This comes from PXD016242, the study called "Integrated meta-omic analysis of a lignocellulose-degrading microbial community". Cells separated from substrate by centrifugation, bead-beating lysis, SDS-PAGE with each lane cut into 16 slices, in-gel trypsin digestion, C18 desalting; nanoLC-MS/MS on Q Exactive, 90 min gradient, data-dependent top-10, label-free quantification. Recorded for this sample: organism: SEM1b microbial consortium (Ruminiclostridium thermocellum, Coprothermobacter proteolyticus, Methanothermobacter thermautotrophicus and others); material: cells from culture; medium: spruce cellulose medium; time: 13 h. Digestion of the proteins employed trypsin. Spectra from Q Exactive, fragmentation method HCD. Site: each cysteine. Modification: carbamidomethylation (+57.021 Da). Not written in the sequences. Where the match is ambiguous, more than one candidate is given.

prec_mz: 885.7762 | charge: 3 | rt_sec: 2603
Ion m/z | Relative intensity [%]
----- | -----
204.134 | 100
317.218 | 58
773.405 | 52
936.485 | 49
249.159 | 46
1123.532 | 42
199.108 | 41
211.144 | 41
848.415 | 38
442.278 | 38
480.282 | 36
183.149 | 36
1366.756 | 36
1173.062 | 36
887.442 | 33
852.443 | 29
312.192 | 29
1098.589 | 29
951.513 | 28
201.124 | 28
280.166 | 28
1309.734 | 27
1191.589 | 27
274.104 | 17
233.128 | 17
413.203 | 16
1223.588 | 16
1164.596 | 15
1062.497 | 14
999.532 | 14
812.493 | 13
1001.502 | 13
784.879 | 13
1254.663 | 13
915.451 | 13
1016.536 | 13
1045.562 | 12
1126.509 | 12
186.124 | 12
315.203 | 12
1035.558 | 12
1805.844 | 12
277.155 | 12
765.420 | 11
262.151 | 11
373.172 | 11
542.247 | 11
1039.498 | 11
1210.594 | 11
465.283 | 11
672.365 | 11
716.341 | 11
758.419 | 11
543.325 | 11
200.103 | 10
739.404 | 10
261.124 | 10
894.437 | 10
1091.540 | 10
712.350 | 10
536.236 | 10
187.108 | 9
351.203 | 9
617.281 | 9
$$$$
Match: IPTVDETAFIHDM[+15.9949]AFVSGEVYIGK - fairly confident, 90%
Modifications: oxidation on M13
Elemental formula: C121H183N27O38S
Monoisotopic mass: 2654.2938 Da
Error: +4.9 ppm
Matched intensity: 36%
Bond coverage: 11 of 23
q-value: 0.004
Species: Coprothermobacter proteolyticus
Residues whose order the peaks leave open: I1-P2, V4-I10, D12-A14, G18-V20, G23-K24
Fragment matches:
* 204.134 = y(2)
* 317.218 = y(3)
* 211.144 = b(2)
* 480.282 = y(4)
* 183.149 = a(2)
* 852.443 = y(8)
* 312.192 = b(3)
* 1098.589 = y(10)
* 951.513 = y(9)
* 274.104 = internal-SGE
* 413.203 = internal-PTVD
* 784.879 = y(14)++
* 186.124 = y(2)-H2O
* 765.420 = y(7)
* 373.172 = internal-VSGE
* 542.247 = internal-PTVDE
* 716.341 = y(13)++
* 187.108 = y(2)-NH3